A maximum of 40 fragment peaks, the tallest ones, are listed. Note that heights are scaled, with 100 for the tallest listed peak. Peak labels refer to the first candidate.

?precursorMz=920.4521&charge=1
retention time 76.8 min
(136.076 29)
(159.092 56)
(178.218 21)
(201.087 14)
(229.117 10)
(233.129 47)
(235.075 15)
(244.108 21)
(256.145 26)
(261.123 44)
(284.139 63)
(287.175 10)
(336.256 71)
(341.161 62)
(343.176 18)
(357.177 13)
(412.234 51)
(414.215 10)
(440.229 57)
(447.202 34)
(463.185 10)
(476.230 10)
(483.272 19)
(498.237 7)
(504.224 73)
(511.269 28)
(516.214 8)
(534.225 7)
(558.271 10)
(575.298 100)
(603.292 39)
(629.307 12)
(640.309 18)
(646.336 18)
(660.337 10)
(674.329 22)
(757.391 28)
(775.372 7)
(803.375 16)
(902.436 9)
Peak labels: 660.337 [y6], 757.391 [y7], 261.123 [b2], 447.202 [b3], 504.224 [b4], 603.292 [b5], 674.329 [b6], 803.375 [b7], 229.117 [y2-H2O], 233.129 [a2], 476.230 [a4], 575.298 [a5], 646.336 [a6], 775.372 [a7], 902.436 [parent-H2O], 341.161 [PWG internal], 343.176 [WGV internal], 357.177 [GVAE internal], 414.215 [WGVA internal], 440.229 [PWGV internal], 511.269 [PWGVA internal], 640.309 [PWGVAE internal], 136.076 [imm. Y], 159.092 [imm. W]
Putative peptide: YPWGVAEV
Match probability: 0.99
Next best: none
Share of listed intensity explained: 67%
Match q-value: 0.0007
From protein: Septin-7 (SEPTIN7, Q16181)
Location: 267-274
Precursor neutral mass: 919.445 Da
Residues the ladder does not order: none

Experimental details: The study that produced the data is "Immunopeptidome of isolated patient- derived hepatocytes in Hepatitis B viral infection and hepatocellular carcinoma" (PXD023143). Source organism: Homo sapiens. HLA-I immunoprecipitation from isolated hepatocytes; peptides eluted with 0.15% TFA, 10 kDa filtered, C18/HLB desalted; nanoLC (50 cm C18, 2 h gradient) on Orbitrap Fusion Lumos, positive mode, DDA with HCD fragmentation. The sample: extract: HLA-I bound peptides (immunoprecipitation). No enzymatic digestion preceded the measurement of these peptides. Spectra from Orbitrap Fusion Lumos, fragmentation method HCD.